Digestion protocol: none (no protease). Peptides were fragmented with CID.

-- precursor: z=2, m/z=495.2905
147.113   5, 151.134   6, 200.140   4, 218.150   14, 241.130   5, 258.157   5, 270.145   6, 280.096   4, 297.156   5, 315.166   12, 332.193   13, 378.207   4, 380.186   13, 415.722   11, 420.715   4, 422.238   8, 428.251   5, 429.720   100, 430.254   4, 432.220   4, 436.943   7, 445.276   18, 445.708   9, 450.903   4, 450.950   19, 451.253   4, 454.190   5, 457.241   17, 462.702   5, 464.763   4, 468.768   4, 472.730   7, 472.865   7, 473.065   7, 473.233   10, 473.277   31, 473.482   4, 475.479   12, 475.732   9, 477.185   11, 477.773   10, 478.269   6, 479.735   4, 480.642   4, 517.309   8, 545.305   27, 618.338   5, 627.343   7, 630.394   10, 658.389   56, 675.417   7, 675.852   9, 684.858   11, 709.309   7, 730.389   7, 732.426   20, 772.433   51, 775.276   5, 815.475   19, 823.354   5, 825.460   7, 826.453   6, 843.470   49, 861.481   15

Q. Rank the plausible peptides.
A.
#1 TRSSILNAK (99%)

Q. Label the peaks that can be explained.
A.
- b6, 658.389
- b7, 772.433
- b8, 843.470
- b5, 545.305
- y7, 732.426
- a8, 815.475
- y4, 445.276
- y2, 218.150
- y3, 332.193
- y3-NH3, 315.166
- a6, 630.394
- b8++, 422.238
- a5, 517.309
- b8-H2O, 825.460
- y4-NH3, 428.251
- b2-NH3, 241.130
- b2, 258.157
- y1, 147.113
- y2-H2O, 200.140
- b7-NH3++, 378.207
- b4, 432.220